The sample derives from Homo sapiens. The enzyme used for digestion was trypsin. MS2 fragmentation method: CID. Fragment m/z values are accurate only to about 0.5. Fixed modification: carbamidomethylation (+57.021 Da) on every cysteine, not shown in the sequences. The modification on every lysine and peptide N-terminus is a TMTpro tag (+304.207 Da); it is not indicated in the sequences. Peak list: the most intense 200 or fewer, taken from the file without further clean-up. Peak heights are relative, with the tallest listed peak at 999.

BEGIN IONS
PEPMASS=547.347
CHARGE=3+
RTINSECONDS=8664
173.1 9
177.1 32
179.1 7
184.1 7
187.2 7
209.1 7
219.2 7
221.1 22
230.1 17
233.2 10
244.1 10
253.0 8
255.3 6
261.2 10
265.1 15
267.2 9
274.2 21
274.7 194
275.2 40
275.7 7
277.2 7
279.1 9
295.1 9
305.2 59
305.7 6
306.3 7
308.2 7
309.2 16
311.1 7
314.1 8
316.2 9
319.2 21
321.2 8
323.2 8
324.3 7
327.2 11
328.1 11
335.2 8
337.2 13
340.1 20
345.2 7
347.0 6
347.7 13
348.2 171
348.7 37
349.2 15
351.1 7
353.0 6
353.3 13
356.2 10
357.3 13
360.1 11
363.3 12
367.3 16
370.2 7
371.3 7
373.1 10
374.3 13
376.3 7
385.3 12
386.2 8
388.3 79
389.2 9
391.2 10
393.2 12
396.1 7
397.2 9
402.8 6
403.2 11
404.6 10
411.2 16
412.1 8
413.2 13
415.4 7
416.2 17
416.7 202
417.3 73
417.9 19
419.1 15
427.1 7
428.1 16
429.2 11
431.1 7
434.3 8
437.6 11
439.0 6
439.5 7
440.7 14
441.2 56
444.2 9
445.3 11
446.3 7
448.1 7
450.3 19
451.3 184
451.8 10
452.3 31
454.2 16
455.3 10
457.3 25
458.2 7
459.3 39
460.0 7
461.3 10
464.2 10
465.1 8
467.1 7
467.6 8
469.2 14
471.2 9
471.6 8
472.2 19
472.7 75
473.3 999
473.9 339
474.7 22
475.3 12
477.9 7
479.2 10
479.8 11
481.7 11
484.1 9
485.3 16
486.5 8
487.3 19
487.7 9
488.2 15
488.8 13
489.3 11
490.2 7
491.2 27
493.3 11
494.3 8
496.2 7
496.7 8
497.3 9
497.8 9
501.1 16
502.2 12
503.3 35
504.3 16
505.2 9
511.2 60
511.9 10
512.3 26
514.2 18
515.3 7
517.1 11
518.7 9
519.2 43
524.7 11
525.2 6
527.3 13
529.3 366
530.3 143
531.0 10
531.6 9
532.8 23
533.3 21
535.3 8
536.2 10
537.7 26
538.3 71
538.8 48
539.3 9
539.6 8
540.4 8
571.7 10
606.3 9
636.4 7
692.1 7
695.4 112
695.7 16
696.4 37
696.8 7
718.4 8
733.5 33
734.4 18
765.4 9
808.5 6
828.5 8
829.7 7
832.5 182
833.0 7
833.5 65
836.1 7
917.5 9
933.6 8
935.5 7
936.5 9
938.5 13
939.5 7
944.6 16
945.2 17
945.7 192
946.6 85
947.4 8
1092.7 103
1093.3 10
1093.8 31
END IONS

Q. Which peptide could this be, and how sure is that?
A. SILDVLFPK
Certainty: 99%

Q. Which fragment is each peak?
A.
y2++	274.7
y3++	348.2
b5++	416.7
y1	451.3
b6++	473.3
y3	695.4
b4	733.5
b4 M+1	734.4
b5	832.5
b6	945.7
b6 M+1	946.6
b7	1092.7

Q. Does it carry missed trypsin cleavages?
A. None present.

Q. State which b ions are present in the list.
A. b4, b5, b6 and b7.